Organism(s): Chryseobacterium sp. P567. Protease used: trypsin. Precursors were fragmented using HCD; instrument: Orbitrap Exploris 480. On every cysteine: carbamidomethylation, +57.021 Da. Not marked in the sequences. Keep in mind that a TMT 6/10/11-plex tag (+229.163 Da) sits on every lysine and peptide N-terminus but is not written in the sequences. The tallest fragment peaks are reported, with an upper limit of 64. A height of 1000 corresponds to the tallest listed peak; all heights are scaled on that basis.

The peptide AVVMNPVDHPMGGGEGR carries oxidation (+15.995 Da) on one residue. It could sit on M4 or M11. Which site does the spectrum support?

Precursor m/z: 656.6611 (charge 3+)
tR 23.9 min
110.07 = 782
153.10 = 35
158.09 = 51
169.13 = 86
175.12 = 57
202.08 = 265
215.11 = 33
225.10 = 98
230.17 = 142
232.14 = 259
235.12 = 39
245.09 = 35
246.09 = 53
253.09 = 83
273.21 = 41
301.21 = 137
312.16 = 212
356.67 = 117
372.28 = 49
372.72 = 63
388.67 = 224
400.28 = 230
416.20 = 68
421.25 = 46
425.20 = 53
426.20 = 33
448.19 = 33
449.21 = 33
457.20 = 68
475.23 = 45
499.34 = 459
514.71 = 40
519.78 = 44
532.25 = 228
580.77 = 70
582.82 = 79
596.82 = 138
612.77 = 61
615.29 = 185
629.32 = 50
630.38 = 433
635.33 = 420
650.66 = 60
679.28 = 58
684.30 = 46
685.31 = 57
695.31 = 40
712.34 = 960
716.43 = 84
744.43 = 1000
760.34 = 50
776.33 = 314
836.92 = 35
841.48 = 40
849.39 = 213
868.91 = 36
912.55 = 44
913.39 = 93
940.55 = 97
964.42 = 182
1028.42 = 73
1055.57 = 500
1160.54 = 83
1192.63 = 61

b4 at 630.38, b5 at 744.43 and b8 at 1055.57: consistent with M11, not with M4. The modification is on M11: AVVMNPVDHPM[Oxidation]GGGEGR.

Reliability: 99%
Assignments: 110.07 = imm(H), 158.09 = y1-NH3, 175.12 = y1, 215.11 = y2-NH3, 225.10 = internal-DH-CO, 230.17 = whole tag, 232.14 = y2, 235.12 = internal-HP, 245.09 = internal-PM[Oxidation], 246.09 = internal-MN, 253.09 = internal-DH, 273.21 = a1, 301.21 = b1, 312.16 = internal-PVD, 356.67 = y8-CH4SO++, 372.28 = a2, 388.67 = y8++, 400.28 = b2, 425.20 = y9-CH4SO++, 426.20 = internal-NPVD, 448.19 = y9-H2O++, 449.21 = internal-PVDH, 457.20 = y9++, 475.23 = y5, 499.34 = b3, 514.71 = y10++, 532.25 = y6, 580.77 = y12-CH4SO++, 596.82 = b9++, 612.77 = y12++, 615.29 = y7-CH4SO, 630.38 = b4, 635.33 = prec-CH4SO+++, 650.66 = prec-H2O+++, 679.28 = y7, 712.34 = y8-CH4SO, 716.43 = a5, 744.43 = b5, 776.33 = y8, 841.48 = b6, 849.39 = y9-CH4SO, 868.91 = b15++, 912.55 = a7, 913.39 = y9, 940.55 = b7, 964.42 = y10-CH4SO, 1028.42 = y10, 1055.57 = b8, 1160.54 = y12-CH4SO, 1192.63 = b9